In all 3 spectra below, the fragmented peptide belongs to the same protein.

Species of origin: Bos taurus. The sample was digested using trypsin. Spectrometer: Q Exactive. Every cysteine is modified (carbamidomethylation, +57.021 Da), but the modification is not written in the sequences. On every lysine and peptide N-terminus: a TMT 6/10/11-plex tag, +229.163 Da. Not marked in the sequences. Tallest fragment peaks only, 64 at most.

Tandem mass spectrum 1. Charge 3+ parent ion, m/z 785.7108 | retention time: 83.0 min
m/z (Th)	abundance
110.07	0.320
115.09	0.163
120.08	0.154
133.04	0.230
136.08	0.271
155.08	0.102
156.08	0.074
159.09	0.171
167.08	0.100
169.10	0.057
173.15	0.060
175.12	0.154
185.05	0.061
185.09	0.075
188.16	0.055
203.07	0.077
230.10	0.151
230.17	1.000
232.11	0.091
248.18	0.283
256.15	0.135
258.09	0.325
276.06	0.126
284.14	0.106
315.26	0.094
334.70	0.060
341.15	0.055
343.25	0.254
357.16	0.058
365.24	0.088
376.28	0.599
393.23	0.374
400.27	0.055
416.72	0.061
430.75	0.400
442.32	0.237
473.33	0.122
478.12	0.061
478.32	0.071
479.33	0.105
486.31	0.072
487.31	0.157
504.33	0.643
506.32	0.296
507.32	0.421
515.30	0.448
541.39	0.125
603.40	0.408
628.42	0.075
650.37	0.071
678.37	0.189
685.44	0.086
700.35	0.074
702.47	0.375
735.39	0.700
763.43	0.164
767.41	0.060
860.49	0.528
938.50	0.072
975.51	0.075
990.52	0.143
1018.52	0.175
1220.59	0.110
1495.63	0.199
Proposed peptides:
  LGDYGPWSDCDPCVQK [0.99]
Fragment annotation: immonium C(cam) 133.04, immonium Y 136.08, int GP 155.08, immonium W 159.09, int SD-H2O 185.05, int SD 203.07, int PC-CO 230.10, whole tag 230.17, int PW-CO 256.15, int PC 258.09, int DC 276.06, int PW 284.14, a1 315.26, b1 343.25, int PCV 357.16, y1 376.28, b2 400.27, y5 2+ 430.75, int SDCD 478.12, a3 487.31, y2 504.33, b3 515.30, y3 603.40, a4 650.37, b4 678.37, b5 735.39, y4 763.43, y5 860.49, y6 975.51, a7 990.52, b7 1018.52, b9 1220.59, b11 1495.63

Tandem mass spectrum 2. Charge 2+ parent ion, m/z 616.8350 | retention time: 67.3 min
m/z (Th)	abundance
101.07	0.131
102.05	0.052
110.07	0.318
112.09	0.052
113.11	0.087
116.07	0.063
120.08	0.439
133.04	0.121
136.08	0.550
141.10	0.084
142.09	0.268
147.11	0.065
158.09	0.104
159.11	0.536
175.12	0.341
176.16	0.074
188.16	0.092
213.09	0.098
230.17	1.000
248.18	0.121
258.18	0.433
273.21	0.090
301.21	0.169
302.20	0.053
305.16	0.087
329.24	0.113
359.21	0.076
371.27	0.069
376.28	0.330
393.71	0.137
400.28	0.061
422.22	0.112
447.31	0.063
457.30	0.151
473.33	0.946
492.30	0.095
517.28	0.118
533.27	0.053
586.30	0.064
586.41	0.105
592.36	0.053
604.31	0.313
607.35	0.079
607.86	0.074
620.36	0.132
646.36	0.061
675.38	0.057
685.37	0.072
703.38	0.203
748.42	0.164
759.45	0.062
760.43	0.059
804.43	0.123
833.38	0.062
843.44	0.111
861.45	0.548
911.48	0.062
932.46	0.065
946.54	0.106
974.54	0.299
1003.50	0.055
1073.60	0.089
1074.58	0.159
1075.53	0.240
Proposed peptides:
  AVGYQYFR [0.99]
Fragment annotation: immonium Q 101.07, immonium R-NH3 112.09, immonium F 120.08, immonium Y 136.08, y1-NH3 158.09, y1 175.12, whole tag 230.17, a1 273.21, b1 301.21, y2-NH3 305.16, b2 400.28, b3 457.30, a4 592.36, b4 620.36, b5 748.42, y6 833.38, b6 911.48, y7 932.46

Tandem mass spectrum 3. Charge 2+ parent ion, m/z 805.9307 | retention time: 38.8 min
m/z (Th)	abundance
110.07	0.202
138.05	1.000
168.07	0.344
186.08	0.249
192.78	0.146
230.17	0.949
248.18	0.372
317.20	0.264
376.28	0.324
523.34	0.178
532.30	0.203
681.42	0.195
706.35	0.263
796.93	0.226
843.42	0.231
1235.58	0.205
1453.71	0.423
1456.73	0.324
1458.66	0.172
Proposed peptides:
  SQSSSHSSAFK [0.99]
Fragment annotation: immonium H 110.07, whole tag 230.17, b1 317.20, y1 376.28, y2 523.34, b3 532.30, y4 681.42, b5 706.35, p-H2O 2+ 796.93, b6 843.42, b10 1235.58

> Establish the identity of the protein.
Complement component C6 (C6, Q29RU4).

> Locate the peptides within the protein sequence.
LGDYGPWSDCDPCVQK (84-99), SQSSSHSSAFK (290-300), AVGYQYFR (678-685).

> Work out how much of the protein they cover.
They cover 35 of 932 residues (4%).